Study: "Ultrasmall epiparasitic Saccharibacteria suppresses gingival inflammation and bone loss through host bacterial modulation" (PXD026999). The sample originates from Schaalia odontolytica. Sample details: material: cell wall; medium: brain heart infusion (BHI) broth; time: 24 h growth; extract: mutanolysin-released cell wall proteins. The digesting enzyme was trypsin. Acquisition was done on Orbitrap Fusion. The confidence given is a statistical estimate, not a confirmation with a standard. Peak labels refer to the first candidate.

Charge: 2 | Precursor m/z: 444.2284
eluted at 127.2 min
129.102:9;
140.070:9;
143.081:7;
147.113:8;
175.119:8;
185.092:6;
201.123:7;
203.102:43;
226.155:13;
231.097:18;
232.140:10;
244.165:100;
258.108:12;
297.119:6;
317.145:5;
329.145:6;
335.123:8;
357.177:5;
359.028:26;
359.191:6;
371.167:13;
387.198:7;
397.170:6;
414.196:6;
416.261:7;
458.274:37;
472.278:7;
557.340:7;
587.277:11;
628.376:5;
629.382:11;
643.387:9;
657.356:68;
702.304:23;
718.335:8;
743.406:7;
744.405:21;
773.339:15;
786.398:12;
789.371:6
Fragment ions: [(147.113, "y_1"), (244.165, "y_2"), (359.191, "y_3"), (472.278, "y_4"), (657.356, "y_6"), (786.398, "y_7"), (231.097, "b_2"), (129.102, "y_1-H2O"), (226.155, "y_2-H2O"), (203.102, "a_2"), (357.177, "internal QLD"), (414.196, "internal GQLD")]
Best candidate: TEGQLDPK, probability 99%
Modified residues: none
Elemental formula: C37H62N10O15
Precursor error: +3.0 ppm
Matched intensity: 49%
Cleavages seen: 6 of 7
From protein: DNA-directed RNA polymerase subunit beta' (rpoC, A0A0V8RY84)
Position in protein: 1105-1112
Species: Schaalia odontolytica
Observed mass: 886.442 Da
Cleavage: one end was not made by the enzyme
Residues whose order the peaks leave open: G3-Q4